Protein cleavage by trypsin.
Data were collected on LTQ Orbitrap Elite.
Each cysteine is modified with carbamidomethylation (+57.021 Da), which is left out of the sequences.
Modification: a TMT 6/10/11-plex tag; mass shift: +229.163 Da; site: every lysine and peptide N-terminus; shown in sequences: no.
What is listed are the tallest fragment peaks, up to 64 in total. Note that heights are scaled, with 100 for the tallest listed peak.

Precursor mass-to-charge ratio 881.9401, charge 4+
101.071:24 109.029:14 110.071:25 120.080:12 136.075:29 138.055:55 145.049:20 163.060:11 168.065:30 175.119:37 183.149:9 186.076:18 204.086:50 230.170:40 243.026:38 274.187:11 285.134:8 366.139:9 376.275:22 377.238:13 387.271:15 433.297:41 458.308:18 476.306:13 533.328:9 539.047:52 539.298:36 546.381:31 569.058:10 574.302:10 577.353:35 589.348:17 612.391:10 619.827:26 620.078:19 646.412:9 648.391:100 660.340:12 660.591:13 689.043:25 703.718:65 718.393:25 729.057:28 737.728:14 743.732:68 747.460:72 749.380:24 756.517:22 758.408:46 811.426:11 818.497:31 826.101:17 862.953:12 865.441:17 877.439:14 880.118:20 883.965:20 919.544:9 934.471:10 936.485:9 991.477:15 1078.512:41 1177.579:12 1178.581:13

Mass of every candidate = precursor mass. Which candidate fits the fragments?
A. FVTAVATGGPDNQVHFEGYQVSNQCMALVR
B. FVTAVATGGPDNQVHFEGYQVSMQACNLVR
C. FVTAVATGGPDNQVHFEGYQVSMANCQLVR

It's A: FVTAVATGGPDNQVHFEGYQVSNQCMALVR.

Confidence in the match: high, 99%
Ions assigned: 648.391 b4, 747.460 b5, 1078.512 y9, 230.170 whole tag, 175.119 y1, 577.353 b3, 818.497 b6, 136.075 immonium Y, 110.071 immonium H, 101.071 immonium Q, 749.380 y6, 458.308 y4, 589.348 y5, 387.271 y3, 991.477 y8, 877.439 y7, 377.238 b1, 1178.581 y10 isotope, 476.306 b2, 120.080 immonium F, 1177.579 y10, 274.187 y2, 919.544 b7